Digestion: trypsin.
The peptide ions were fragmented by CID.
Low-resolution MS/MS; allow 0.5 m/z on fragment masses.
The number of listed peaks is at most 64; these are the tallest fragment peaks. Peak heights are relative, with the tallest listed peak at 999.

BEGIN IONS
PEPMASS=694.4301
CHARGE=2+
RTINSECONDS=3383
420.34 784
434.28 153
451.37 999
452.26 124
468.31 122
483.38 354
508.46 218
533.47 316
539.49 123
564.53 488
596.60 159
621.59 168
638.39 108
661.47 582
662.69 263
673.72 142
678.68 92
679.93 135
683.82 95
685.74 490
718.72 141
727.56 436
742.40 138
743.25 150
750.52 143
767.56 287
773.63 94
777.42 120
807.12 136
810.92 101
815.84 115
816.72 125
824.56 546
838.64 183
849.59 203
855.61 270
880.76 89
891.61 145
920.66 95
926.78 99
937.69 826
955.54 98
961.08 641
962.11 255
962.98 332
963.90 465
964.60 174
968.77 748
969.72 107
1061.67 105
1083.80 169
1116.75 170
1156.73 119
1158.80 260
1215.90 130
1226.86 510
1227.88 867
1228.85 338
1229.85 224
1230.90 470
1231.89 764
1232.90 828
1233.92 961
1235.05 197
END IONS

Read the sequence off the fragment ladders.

The precursor m/z of 694.4301 at charge 2+ translates to a neutral mass of 1386.846 Da.

y-ion ladder, read starting at the C-terminus, from H2O plus a proton (19.018):
y1 451.37: +432.35 = K(+304.21)
y2 564.53: +113.16 = L/I
y3 621.59: +57.06 = G
y5 855.61: +234.02 = a gap that may be A + Y, or F + S, or H + P, or M(+15.99) + S (this step gives no order)
Delta (MH+ - last y): 532.24 = a gap that may be D + L/I, or E + V, or M + P, or N + N, after taking off the terminal +304.21 (this step gives no order)

b series, read from the N-terminus, starting from a proton (1.007):
b1 434.28: +433.27 = E with the terminal +304.21
b2 533.47: +99.19 = V
b4 767.56: +234.09 = a gap that may be A + Y, or F + S, or H + P, or M(+15.99) + S (this step gives no order)
b5 824.56: +57.00 = G
b6 937.69: +113.13 = L/I
MH+ less water exceeds the last b ion by 432.15, corresponding to K(+304.21)

Combined: (tmtpro)-EV[gap 234.09]GLK(tmtpro). These steps give only the mass of each gap. Each L may be isoleucine.

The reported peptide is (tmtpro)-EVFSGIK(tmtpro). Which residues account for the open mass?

The gap of 234.09 is FS, calculated 234.100.
Its calculated mass is 1386.837 Da, and the precursor gives 1386.846.

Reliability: probable, 95%
Identified fragments: {"451.37": "y1", "564.53": "y2", "621.59": "y3", "855.61": "y5", "434.28": "b1", "533.47": "b2", "767.56": "b4", "824.56": "b5", "937.69": "b6", "838.64": "y5-NH3", "685.74": "prec-H2O 2+", "452.26": "y1 13C"}